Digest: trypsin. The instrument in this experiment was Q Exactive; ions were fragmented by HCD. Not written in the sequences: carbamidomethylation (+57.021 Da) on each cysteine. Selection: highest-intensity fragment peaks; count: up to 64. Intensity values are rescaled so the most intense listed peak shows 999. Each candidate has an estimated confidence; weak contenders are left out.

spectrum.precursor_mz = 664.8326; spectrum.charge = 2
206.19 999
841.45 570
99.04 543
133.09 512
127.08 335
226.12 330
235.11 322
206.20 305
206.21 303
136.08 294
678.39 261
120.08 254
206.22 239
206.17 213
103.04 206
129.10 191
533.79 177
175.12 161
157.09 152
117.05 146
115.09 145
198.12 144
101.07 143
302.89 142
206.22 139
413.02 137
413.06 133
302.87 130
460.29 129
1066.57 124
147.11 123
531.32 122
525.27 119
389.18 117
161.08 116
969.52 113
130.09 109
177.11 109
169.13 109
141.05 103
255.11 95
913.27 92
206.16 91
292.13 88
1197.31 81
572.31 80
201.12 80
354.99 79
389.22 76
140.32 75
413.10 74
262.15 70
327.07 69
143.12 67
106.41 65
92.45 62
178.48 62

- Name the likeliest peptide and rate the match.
  DFPQYFAVVSR
P(correct): 99%

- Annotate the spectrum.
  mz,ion
101.07,Q immonium
120.08,F immonium
136.08,Y immonium
175.12,y1
235.11,a2
262.15,y2
389.18,int PQY
460.29,y4
525.27,y9-NH3^2
531.32,y5
533.79,y9^2
678.39,y6
841.45,y7
969.52,y8
1066.57,y9

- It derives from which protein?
  Ankyrin-2 (Ank2, Q8C8R3), residues 1113 to 1123 (other genes whose proteins hold it: 1).

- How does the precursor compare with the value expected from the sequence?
  Expected m/z 664.8353; deviation -4.1 ppm.

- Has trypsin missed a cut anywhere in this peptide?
  None were missed.

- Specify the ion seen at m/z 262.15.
  m/z: 262.15 | Ion: y2 | Description: the last 2 residues (SR), charge 1+